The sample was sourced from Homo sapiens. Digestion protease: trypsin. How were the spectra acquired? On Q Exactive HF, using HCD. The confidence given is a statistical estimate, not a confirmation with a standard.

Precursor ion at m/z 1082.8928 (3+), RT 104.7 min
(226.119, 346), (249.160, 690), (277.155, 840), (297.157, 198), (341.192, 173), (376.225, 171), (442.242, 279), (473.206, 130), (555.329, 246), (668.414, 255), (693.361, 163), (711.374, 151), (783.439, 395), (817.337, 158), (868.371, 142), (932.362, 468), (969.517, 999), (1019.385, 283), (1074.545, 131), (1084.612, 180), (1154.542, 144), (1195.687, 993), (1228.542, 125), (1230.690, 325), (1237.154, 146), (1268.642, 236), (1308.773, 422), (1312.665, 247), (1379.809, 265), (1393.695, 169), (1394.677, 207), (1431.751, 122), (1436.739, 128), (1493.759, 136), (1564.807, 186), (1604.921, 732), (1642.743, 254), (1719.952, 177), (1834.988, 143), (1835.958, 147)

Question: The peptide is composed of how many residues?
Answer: It has 28 residues.

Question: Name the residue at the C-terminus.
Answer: Lysine, symbol K.

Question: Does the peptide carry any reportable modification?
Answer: Yes, as follows: oxidation on M9.

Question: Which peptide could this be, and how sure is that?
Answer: YLVTFSPLM(ox)DTQDDPQAIIIWDILTGHK
Probability: 99%

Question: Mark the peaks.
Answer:
- 341.192: y3
- 442.242: y4
- 555.329: y5
- 668.414: y6
- 783.439: y7
- 969.517: y8
- 1195.687: y10
- 1308.773: y11
- 1379.809: y12
- 1604.921: y14
- 1719.952: y15
- 1834.988: y16
- 1268.642: y22(2+)
- 277.155: b2
- 376.225: b3
- 711.374: b6
- 1642.743: b14
- 693.361: b6-H2O
- 1394.677: b12-H2O
- 249.160: a2
- 226.119: internal PQ
- 297.157: internal PQA
- 473.206: internal PLM(ox)D

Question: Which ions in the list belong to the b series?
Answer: b2, b3, b6 and b14.

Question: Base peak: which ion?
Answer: At m/z 969.517: y8, corresponding to the last 8 residues (WDILTGHK), charge 1+.

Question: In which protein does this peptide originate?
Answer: Eukaryotic translation initiation factor 3 subunit B (EIF3B, P55884), residues 387 to 414.

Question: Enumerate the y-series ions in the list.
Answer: y3, y4, y5, y6, y7, y8, y10, y11, y12, y14, y15, y16 and y22.